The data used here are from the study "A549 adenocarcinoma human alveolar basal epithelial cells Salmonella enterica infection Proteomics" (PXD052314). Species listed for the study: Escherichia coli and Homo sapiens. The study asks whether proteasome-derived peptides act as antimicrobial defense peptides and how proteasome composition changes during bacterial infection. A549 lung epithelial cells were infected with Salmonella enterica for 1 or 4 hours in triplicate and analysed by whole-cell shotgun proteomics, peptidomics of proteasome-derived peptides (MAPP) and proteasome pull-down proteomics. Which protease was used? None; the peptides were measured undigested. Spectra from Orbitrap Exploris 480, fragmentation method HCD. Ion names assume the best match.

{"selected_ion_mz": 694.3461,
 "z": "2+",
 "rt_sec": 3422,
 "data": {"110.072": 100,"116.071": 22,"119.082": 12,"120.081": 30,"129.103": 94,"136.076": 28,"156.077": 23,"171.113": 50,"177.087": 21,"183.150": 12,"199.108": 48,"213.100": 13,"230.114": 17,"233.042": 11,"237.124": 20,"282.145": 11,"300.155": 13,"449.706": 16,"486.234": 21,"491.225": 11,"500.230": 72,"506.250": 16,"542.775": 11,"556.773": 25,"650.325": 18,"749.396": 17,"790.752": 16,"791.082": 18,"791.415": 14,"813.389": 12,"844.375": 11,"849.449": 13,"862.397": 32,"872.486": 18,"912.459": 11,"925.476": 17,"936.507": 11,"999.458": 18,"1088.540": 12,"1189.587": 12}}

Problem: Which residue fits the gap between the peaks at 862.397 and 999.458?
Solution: Observed difference: 137.061. Matching residue: histidine (H). Residue mass: 137.059.

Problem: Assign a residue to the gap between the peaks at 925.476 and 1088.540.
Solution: The gap amounts to 163.064; the matching residue is tyrosine (Y) at residue mass 163.063.

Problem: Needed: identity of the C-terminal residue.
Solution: Alanine, i.e. A.

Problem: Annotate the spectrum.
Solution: 110.07 Imm-H, 500.23 b9++, 171.11 a2+, 199.11 b2+, 862.40 b8+, 136.08 Imm-Y, 556.77 b10++, 177.09 y2+, 999.46 b9+, 925.48 y9+, 300.16 b3+, 1088.54 y10+, 1189.59 y11+, 282.15 b3-H2O+, 491.23 b9-H2O++

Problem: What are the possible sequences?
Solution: TPTYGDLNHLVSA
ID confidence: almost certain
Competing matches: none

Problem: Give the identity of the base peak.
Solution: The identity of the m/z 110.072 peak is Imm-H: the immonium ion of histidine.

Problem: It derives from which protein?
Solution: Tubulin beta-3 chain (TUBB3, Q13509, Homo sapiens), residues 219 to 231 (not unique: other genes encoding it, 8).

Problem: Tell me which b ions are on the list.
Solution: b2, b3, b8, b9 and b10.